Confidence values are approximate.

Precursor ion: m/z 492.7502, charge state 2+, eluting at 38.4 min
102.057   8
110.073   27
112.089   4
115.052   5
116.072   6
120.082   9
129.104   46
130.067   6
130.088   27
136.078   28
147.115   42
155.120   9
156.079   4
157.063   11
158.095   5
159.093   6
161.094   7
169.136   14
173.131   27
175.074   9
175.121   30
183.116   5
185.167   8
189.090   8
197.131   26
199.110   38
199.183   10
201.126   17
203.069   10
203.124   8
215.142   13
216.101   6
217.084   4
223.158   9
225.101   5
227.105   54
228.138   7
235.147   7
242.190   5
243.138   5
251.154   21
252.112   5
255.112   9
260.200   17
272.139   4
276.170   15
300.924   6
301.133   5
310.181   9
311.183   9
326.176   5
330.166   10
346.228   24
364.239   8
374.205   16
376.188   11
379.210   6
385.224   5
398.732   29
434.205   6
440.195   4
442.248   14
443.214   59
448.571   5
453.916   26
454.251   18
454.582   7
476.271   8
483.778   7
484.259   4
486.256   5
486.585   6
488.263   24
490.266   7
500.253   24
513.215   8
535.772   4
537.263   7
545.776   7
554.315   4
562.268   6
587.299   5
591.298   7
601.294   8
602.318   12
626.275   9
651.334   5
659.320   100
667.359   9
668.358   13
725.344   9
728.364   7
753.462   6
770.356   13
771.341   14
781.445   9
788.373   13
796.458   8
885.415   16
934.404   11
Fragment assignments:
  102.057 imm(E)
  129.104 y1-H2O
  130.088 y1-NH3
  147.115 y1
  159.093 imm(W)
  169.136 a2
  197.131 b2
  326.176 b3
  330.166 y5++
  376.188 y3
  434.205 y7-H2O++
  443.214 y7++
  513.215 internal PWND
  562.268 y4
  591.298 b5-H2O
  659.320 y5
  770.356 y6-H2O
  771.341 y6-NH3
  788.373 y6
  885.415 y7
Candidates, best first:
#1 VPEPWNDK - 0.99
PTMs: none
Mass error: +14.8 ppm
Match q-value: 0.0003
Source protein: Ribonuclease R (rnr, A0AAW9JXW4)
Species: Carnobacterium maltaromaticum
Order taken from the database: N6-D7

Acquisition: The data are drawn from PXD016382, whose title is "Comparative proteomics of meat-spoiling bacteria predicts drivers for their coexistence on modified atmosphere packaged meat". Sample details: material: bacterial cells; medium: meat simulation medium; time: exponential growth phase. The peptides come from proteins digested with trypsin. For these measurements the instrument was Q Exactive HF-X and fragmentation was done by HCD.